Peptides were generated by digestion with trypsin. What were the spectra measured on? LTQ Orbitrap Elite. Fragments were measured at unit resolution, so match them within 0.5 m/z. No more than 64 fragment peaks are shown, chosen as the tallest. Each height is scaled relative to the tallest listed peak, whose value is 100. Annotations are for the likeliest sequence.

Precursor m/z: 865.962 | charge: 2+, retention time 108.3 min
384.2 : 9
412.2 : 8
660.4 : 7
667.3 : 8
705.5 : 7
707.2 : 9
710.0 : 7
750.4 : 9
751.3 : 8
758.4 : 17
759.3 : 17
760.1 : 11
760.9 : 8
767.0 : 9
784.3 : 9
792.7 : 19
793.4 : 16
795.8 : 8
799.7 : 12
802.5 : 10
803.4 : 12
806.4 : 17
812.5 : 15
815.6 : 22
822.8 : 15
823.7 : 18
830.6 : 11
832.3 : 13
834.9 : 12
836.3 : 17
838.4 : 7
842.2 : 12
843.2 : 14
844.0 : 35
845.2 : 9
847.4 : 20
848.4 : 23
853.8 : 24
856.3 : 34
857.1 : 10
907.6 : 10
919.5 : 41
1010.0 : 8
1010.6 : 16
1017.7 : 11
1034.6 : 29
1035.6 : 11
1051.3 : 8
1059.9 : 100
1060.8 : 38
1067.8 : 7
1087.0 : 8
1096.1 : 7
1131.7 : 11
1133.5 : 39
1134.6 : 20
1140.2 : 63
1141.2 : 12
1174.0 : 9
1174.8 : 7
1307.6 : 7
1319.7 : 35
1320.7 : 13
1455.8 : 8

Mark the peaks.
y5 at 705.5 | y6 +T at 806.4 | y7 +L at 919.5 | y8 +D at 1034.6 | y9 +V at 1133.5 | y11 +SV at 1319.7 | y11 2+ at 660.4 | y12 2+ +V at 710.0 | y13 2+ +N at 767.0 | y14 2+ +P at 815.6 | b4 at 412.2 | b8 at 812.5 | b13 at 1455.8 | b9-H2O at 907.6 | a4 at 384.2 | y8 M+1 at 1035.6 | y9 M+1 at 1134.6 | y11 M+1 at 1320.7

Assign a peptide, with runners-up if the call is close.
TPNVSVVDLTC(cam)RLEK, probability 0.99

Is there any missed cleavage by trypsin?
1, after R12.

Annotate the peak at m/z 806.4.
m/z 806.4: y6, the last 6 residues (TCRLEK), charge 1+.

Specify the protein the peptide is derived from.
Glyceraldehyde-3-phosphate dehydrogenase (GAPDH, Q28259), residues 235 to 249; it is shared, with other genes numbering 24.